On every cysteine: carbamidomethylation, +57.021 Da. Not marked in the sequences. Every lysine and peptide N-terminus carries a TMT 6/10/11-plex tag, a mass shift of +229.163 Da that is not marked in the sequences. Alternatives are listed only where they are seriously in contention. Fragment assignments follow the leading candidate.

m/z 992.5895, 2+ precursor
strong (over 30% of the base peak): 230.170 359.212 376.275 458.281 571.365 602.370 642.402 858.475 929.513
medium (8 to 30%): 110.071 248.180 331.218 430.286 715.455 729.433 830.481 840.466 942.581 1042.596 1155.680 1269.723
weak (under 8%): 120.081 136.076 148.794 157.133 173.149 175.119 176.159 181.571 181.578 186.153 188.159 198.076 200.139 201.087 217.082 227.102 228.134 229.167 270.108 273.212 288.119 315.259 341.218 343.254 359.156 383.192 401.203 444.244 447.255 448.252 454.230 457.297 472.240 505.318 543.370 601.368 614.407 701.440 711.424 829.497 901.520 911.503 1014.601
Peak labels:
m/z 376.275: y1 +K
m/z 505.318: y2 +E
m/z 602.370: y3 +P
m/z 715.455: y4 +I
m/z 829.497: y5 +N
m/z 942.581: y6 +L
m/z 359.212: b1 +E
m/z 458.281: b2 +V
m/z 571.365: b3 +L
m/z 642.402: b4 +A
m/z 729.433: b5 +S
m/z 858.475: b6 +E
m/z 929.513: b7 +A
m/z 1042.596: b8 +I
m/z 1155.680: b9 +L
m/z 1269.723: b10 +N
m/z 711.424: b5-H2O
m/z 840.466: b6-H2O
m/z 911.503: b7-H2O
m/z 331.218: a1
m/z 430.286: a2
m/z 543.370: a3
m/z 614.407: a4
m/z 701.440: a5
m/z 830.481: a6
m/z 901.520: a7
m/z 1014.601: a8
m/z 200.139: internal LN-CO
m/z 201.087: internal EA
m/z 217.082: internal SE
m/z 227.102: internal PE
m/z 228.134: internal LN
m/z 270.108: internal ASE-H2O
m/z 288.119: internal ASE
m/z 341.218: internal ILN
m/z 359.156: internal ASEA
m/z 401.203: internal LASE
m/z 454.230: internal NIPE
m/z 230.170: intact tag
Peptide call: EVLASEAILNIPEK
Posterior probability: 0.99
Also possible: n/a
Modified residues: only the fixed ones; Molecular formula: C84[13C]8H156N18[15N]2O27; Monoisotopic mass: 1983.1658 Da; Matched intensity: 88%; From protein: CWF19-like protein 1 (Cwf19l1, Q8CI33); Protein positions: 491-504; Measured neutral mass: 1983.164 Da

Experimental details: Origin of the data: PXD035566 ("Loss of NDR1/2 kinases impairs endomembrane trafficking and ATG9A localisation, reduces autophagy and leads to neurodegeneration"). This sample is of Mus musculus origin. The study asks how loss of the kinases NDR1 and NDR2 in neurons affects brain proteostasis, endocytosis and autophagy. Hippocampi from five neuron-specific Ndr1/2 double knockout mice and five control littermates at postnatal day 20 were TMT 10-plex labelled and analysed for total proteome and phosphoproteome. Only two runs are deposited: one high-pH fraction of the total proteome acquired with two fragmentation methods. Conditions of this sample: strain: C57BL/6J background; material: hippocampus; time: postnatal day 20; extract: total proteome (phospho-enrichment flow-through), high-pH reversed-phase fraction; tmt mix: 5 control and 5 Ndr1/2 double knockout hippocampi; fraction: high-pH fraction 4. Peptides were generated by digestion with trypsin. These are HCD spectra acquired on Orbitrap Eclipse.